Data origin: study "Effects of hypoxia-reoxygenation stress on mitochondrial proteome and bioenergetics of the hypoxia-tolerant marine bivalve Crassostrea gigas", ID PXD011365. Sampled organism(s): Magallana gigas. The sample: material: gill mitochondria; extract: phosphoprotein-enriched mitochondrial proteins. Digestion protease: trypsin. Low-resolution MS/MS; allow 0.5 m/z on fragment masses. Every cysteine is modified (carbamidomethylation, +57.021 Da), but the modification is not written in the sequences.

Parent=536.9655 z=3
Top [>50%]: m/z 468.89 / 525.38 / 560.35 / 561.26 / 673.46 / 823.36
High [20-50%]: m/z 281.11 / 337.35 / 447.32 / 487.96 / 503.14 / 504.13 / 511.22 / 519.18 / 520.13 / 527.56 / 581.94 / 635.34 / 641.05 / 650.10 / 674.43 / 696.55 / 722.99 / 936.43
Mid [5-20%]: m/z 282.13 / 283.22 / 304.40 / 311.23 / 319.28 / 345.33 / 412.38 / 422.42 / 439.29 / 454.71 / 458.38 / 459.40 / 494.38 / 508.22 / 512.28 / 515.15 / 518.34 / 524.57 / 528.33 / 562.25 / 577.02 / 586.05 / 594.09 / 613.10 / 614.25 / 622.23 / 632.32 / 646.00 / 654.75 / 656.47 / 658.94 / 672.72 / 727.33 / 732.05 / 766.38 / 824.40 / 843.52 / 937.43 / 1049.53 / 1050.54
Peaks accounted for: 319.28 is y3+, 447.32 is y4+, 560.35 is y5+, 673.46 is y6+, 337.35 is y6++, 843.52 is y8+, 422.42 is y8++, 487.96 is y9++, 586.05 is y11++, 650.10 is y12++, 311.23 is b2+, 439.29 is b3+, 635.34 is b5+, 766.38 is b6+, 823.36 is b7+, 412.38 is b7++, 936.43 is b8+, 468.89 is b8++, 1049.53 is b9+, 525.38 is b9++, 581.94 is b10++, 646.00 is b11++, 696.55 is b12++, 656.47 is y6-NH3+, 577.02 is y11-H2O++, 641.05 is y12-H2O++, 518.34 is b4-H2O+, 508.22 is a4+, 674.43 is y6+ M+1, 824.40 is b7+ M+1, 937.43 is b8+ M+1, 1050.54 is b9+ M+1
Rank 1: FYQPVMGIILQTAK (high)
Formula: C76H121N17O19S | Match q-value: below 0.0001 | Residues the ladder does not order: F1-Y2, P4-V5, A13-K14